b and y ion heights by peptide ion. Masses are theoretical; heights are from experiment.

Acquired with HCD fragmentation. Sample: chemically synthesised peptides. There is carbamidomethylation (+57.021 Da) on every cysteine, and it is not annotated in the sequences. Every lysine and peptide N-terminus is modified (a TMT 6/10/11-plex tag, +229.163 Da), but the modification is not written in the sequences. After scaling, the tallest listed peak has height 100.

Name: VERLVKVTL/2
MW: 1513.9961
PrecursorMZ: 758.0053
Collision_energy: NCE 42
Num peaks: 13
329.239 49 b_1
458.281 42 b_2
529.368 26 y_7(2+)
592.400 100 b_6(2+)
614.382 29 b_3
641.934 55 b_7(2+)
689.476 22 y_4
692.458 30 b_8(2+)
727.466 21 b_4
788.544 21 y_5
826.535 34 b_5
901.628 20 y_6
1186.772 14 y_8

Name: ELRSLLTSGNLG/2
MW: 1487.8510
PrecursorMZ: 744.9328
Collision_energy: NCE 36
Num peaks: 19
189.123 11 y_2
303.166 2 y_3
359.213 8 b_1
471.303 6 b_6(2+)
472.297 2 b_2
521.827 6 b_7(2+)
565.343 9 b_8(2+)
593.853 23 b_9(2+)
650.875 100 b_10(2+)
707.417 17 b_11(2+)
715.430 3 b_4
828.514 3 b_5
941.598 4 b_6
1017.569 1 y_10
1042.646 2 b_7
1129.678 2 b_8
1130.653 6 y_11
1186.699 6 b_9
1300.742 15 b_10

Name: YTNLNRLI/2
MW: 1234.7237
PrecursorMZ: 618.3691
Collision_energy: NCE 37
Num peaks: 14
132.102 9 y_1
245.186 12 y_2
393.234 35 b_1
401.287 13 y_3
494.281 21 b_2
496.280 100 b_6(2+)
515.330 9 y_4
552.822 22 b_7(2+)
608.324 67 b_3
628.414 8 y_5
721.408 49 b_4
742.457 13 y_6
835.451 30 b_5
843.505 41 y_7

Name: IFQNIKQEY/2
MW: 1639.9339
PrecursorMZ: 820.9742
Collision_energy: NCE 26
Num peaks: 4
343.254 33 b_1
665.916 33 b_7(2+)
730.437 100 b_8(2+)
1298.694 67 y_8